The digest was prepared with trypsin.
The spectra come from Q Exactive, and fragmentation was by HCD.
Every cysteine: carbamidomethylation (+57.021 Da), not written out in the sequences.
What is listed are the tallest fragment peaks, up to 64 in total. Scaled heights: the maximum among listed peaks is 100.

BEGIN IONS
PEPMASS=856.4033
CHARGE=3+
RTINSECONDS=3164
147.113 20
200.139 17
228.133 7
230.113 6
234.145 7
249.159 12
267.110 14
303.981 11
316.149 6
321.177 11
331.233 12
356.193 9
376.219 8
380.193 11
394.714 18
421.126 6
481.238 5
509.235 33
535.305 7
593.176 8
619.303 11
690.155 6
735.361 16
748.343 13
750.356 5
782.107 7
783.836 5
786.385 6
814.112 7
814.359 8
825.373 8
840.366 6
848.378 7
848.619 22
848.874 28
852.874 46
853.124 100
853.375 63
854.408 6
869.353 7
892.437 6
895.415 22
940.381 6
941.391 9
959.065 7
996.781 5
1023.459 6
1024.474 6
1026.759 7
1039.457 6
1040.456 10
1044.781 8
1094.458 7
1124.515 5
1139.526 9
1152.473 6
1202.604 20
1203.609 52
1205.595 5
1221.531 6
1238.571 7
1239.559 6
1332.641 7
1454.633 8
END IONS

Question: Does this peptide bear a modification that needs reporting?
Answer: No modification to report.

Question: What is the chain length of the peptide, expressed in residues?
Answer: It has 22 residues.

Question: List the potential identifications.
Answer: NLQTEQASLQSENTQFENETQK, probability 99%

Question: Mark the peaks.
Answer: 147.113 [y1], 200.139 [a2], 228.133 [b2], 356.193 [b3], 376.219 [y3], 619.303 [y5], 748.343 [y6], 848.378 [y14 2+], 854.408 [b8-H2O], 895.415 [y7], 1023.459 [y8], 1124.515 [y9], 1221.531 [y10-NH3], 1238.571 [y10], 1454.633 [y12]

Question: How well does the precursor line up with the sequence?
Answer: The calculated value is m/z 856.4000, and the resulting error is +3.8 ppm.

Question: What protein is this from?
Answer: Melanoma inhibitory activity protein 2 (MIA2, A0A3Q1LM15), residues 970 to 991 (not unique: other genes encoding it, 1).

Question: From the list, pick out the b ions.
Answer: b2 and b3.